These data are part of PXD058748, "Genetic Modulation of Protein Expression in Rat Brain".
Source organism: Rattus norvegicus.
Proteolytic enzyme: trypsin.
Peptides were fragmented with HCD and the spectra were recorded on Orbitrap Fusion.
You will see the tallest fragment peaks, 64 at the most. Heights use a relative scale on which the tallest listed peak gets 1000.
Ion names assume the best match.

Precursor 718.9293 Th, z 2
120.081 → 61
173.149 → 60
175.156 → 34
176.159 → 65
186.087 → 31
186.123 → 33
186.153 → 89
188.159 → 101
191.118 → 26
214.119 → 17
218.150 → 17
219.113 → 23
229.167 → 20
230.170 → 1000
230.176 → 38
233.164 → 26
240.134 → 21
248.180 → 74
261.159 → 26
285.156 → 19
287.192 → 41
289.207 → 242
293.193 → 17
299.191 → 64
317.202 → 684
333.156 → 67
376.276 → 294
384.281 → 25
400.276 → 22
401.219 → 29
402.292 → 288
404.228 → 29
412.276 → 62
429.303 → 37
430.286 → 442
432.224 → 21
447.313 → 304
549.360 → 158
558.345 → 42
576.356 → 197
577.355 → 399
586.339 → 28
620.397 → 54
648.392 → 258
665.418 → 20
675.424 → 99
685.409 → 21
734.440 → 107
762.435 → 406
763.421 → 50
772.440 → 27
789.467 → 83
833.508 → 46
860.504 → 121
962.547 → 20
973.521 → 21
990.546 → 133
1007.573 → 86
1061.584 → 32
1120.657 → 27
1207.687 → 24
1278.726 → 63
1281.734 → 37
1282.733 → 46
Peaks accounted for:
- 120.081: immonium F
- 186.087: AN internal
- 186.123: NV-CO internal
- 191.118: FA-CO internal
- 214.119: NV internal
- 219.113: FA internal
- 230.170: intact tag
- 233.164: IF-CO internal
- 261.159: IF internal
- 285.156: ANV internal
- 289.207: a1
- 317.202: b1
- 333.156: FAN internal
- 376.276: y1
- 402.292: a2
- 412.276: b2-H2O
- 429.303: y2-H2O
- 430.286: b2
- 432.224: FANV internal
- 447.313: y2
- 549.360: a3
- 558.345: y3-H2O
- 576.356: y3
- 577.355: b3
- 620.397: a4
- 648.392: b4
- 675.424: y4
- 734.440: a5
- 762.435: b5
- 772.440: y5-NH3
- 789.467: y5
- 860.504: y6
- 962.547: a7
- 973.521: b7-NH3
- 990.546: b7
- 1007.573: y7
- 1061.584: b8
- 1120.657: y8
Possible peptides:
#1 [TMT6plex]-SIFANVEAK[TMT6plex]: 99%
Modified residues: a TMT 6/10/11-plex tag on the N-terminus and a TMT 6/10/11-plex tag on K9
Error: -0.0 ppm
Share of listed intensity explained: 85%
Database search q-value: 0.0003
Protein: WASH complex subunit 4 (Washc4, A0ABK0LHS6)
Neutral mass: 1435.844 Da